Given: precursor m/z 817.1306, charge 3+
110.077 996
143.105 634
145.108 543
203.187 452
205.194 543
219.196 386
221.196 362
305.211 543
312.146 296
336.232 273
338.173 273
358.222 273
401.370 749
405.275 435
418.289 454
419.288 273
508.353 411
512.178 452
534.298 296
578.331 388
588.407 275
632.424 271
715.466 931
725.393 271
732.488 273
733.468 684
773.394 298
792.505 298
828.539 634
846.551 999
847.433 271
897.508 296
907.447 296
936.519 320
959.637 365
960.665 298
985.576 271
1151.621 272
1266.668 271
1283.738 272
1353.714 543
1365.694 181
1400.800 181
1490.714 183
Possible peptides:
- [+304.2054]-LLTTILHSDGDLTEQGK[+304.2054] | probable, 90%
Mods: an iTRAQ 8-plex tag on the N-terminus and an iTRAQ 8-plex tag on K17 | Chemical formula: C93[13C]14H181N27[15N]2O35 | Theoretical neutral mass: 2448.3685 Da | Error: +0.6 ppm | Bond coverage: 7 of 16 | Protein match: PDS5 cohesin associated factor B (PDS5B, A0ABI7ZZU5) | Species: Felis catus | Observed mass: 2448.370 Da
Assignments: b5 (846.551), b4-H2O (715.466), b4 (733.468), b5-H2O (828.539), tag ion (305.211), b1 (418.289), b6 (959.637), y8 (1151.621), b3 (632.424), y9 (1266.668), y11 (1490.714)

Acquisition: In terms of species, the sample is from Felis catus. Protein cleavage by trypsin. The mass spectrometer used for acquisition was TripleTOF 5600.